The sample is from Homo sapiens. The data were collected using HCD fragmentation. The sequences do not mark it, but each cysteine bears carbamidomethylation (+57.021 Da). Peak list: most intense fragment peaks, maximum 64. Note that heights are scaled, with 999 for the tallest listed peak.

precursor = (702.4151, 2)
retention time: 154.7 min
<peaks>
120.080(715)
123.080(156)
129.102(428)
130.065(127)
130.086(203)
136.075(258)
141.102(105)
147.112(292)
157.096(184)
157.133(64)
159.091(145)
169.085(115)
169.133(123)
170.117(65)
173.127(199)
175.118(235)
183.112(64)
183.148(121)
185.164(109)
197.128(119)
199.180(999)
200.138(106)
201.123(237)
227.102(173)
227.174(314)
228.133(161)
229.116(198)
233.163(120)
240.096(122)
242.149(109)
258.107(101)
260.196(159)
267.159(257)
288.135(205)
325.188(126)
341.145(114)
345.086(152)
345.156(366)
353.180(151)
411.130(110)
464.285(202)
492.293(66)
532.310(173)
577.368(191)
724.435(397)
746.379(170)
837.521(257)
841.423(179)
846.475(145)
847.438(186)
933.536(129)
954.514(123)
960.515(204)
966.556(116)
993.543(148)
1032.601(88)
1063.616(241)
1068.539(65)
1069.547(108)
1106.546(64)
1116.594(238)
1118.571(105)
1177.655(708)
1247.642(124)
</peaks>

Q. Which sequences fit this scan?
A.
1. LLGGPEIFLGFLK (high, 99%)

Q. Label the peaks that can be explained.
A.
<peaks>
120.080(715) [immonium F]
123.080(156) [unknown]
129.102(428) [y1-H2O]
130.065(127) [unknown]
130.086(203) [y1-NH3]
136.075(258) [unknown]
141.102(105) [unknown]
147.112(292) [y1]
157.096(184) [unknown]
157.133(64) [unknown]
159.091(145) [unknown]
169.085(115) [unknown]
169.133(123) [unknown]
170.117(65) [unknown]
173.127(199) [unknown]
175.118(235) [unknown]
183.112(64) [unknown]
183.148(121) [unknown]
185.164(109) [unknown]
197.128(119) [unknown]
199.180(999) [a2]
200.138(106) [unknown]
201.123(237) [unknown]
227.102(173) [unknown]
227.174(314) [b2]
228.133(161) [LGG internal]
229.116(198) [unknown]
233.163(120) [unknown]
240.096(122) [unknown]
242.149(109) [unknown]
258.107(101) [unknown]
260.196(159) [y2]
267.159(257) [unknown]
288.135(205) [unknown]
325.188(126) [LGGP internal]
341.145(114) [GGPE internal]
345.086(152) [unknown]
345.156(366) [unknown]
353.180(151) [unknown]
411.130(110) [unknown]
464.285(202) [y4]
492.293(66) [unknown]
532.310(173) [y9++]
577.368(191) [y5]
724.435(397) [y6]
746.379(170) [unknown]
837.521(257) [y7]
841.423(179) [unknown]
846.475(145) [unknown]
847.438(186) [unknown]
933.536(129) [unknown]
954.514(123) [unknown]
960.515(204) [unknown]
966.556(116) [y8]
993.543(148) [unknown]
1032.601(88) [unknown]
1063.616(241) [y9]
1068.539(65) [unknown]
1069.547(108) [unknown]
1106.546(64) [unknown]
1116.594(238) [unknown]
1118.571(105) [unknown]
1177.655(708) [y11]
1247.642(124) [unknown]
</peaks>